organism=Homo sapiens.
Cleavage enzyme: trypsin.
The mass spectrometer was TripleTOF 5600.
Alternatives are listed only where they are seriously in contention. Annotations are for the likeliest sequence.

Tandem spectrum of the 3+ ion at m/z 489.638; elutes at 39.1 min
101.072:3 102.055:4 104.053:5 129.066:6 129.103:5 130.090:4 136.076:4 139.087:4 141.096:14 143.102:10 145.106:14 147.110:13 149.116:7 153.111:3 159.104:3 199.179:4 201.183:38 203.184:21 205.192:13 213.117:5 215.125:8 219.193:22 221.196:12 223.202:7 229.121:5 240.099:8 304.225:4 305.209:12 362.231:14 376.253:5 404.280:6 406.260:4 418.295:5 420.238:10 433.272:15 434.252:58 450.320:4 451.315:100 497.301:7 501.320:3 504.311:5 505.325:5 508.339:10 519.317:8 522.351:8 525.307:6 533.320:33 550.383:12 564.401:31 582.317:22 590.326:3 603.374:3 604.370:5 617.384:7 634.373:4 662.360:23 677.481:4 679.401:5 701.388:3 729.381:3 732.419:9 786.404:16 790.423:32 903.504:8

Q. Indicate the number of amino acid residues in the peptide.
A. It has 7 residues.

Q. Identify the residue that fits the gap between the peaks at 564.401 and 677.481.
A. The gap is 113.080, which matches leucine or isoleucine (L/I), residue mass 113.084.

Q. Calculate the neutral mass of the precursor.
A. Computed: 1465.892 Da. Method: (m/z − 1.00728) × 3.

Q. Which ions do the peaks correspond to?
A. 451.315 y(1) +K(+304.21), 564.401 y(2) +I, 677.481 y(3) +L, 434.252 b(1) +(+304.21)-E, 533.320 b(2) +V, 662.360 b(3) +E, 790.423 b(4) +Q, 903.504 b(5) +L, 406.260 a(1), 505.325 a(2), 634.373 a(3), 102.055 Imm-E, 305.209 tag ion

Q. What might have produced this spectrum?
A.
  (+304.21)-EVEQLIK(+304.21): very high, 99%